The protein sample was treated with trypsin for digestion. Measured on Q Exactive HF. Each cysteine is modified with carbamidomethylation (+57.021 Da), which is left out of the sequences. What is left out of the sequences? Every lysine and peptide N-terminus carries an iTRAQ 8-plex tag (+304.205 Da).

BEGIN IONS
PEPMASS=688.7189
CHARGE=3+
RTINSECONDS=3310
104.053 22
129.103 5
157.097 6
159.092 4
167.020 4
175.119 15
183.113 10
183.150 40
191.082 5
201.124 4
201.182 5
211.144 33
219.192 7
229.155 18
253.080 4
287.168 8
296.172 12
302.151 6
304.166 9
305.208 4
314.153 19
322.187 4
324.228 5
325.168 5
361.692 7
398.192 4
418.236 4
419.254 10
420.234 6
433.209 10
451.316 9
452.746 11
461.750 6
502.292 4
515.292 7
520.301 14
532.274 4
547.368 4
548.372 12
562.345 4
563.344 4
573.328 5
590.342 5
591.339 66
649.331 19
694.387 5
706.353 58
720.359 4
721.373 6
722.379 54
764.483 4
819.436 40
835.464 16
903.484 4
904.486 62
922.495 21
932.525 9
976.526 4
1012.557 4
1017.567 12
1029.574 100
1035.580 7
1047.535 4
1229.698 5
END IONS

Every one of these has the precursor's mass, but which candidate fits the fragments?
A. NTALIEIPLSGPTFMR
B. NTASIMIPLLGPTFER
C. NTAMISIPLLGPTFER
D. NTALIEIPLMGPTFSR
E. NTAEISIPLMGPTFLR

NTAMISIPLLGPTFER, candidate C. Matching b and y ions: 5 for A, 14 for B, 17 for C, 6 for D and 4 for E.

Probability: 0.99
Ions assigned: [(104.05, "immonium M"), (175.12, "y1"), (183.11, "internal-IS-H2O"), (183.15, "internal-IP-CO"), (201.12, "internal-IS"), (211.14, "internal-IP"), (304.17, "y2"), (324.23, "internal-IPL"), (325.17, "y5++"), (419.25, "b1"), (502.29, "b2-H2O"), (515.29, "y9++"), (520.30, "b2"), (563.34, "a3"), (573.33, "b3-H2O"), (591.34, "b3"), (649.33, "y5"), (694.39, "a4"), (706.35, "y6"), (722.38, "b4"), (819.44, "y7"), (835.46, "b5"), (904.49, "b6-H2O"), (922.50, "b6"), (932.53, "y8"), (1012.56, "y9-NH3"), (1017.57, "b7-H2O"), (1029.57, "y9"), (1035.58, "b7"), (1229.70, "y11")]